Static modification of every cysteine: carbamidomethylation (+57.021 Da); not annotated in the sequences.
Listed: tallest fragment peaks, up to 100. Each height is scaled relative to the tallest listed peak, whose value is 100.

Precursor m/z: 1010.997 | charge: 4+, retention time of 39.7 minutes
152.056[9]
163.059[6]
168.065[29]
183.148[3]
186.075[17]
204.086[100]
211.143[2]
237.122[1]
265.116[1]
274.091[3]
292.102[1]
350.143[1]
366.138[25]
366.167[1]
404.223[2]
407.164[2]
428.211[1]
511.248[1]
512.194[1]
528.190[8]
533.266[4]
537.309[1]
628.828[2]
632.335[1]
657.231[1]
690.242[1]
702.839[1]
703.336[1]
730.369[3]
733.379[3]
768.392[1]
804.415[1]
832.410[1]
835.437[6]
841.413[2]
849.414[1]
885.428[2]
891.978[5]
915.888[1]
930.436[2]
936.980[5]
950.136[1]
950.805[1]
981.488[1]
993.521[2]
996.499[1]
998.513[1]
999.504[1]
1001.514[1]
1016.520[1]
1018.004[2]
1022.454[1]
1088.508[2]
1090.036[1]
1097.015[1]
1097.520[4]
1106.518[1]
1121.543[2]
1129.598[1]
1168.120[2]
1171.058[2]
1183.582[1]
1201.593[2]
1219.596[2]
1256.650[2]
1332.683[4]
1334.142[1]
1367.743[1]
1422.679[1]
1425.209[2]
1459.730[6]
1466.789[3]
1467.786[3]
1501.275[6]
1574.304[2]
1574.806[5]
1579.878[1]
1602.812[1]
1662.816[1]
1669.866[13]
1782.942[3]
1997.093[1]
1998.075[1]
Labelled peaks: [(404.223, "y4"), (533.266, "y5 +E"), (632.335, "y6 +V"), (733.379, "y7 +T"), (804.415, "y8 +A"), (1256.650, "y12"), (628.828, "y12²⁺"), (1466.789, "y14 +PL"), (1579.878, "y15 +L"), (428.211, "b4"), (1016.520, "b10"), (1129.598, "b11 +L"), (511.248, "b5-H2O"), (885.428, "b9-H2O"), (998.513, "b10-H2O"), (999.504, "b10-NH3"), (168.065, "HexNAc-2H2O"), (186.075, "HexNAc-H2O"), (204.086, "HexNAc"), (366.138, "HexHexNAc"), (512.194, "HexHexNAcFuc"), (528.190, "Hex2HexNAc"), (1501.275, "Y2²⁺"), (1574.304, "Y2+Fuc²⁺"), (183.148, "internal LP-CO"), (211.143, "internal LP"), (1467.786, "y14+i"), (1574.806, "Y2+Fuc²⁺+i")]
Call: EANLTSSVTILPLPLQNATVEAGTR plus an N-glycan near 1445 Da; its composition is open, taking the precursor as the M+1 isotope peak
ID confidence: 90%
Alternatives: -
Measured neutral mass: 4039.959 Da

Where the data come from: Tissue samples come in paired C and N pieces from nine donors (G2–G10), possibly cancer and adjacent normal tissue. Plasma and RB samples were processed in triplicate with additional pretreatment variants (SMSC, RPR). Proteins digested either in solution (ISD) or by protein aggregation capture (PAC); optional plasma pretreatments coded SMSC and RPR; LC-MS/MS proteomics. Proteins were cut into peptides with trypsin. MS2 fragmentation method: HCD.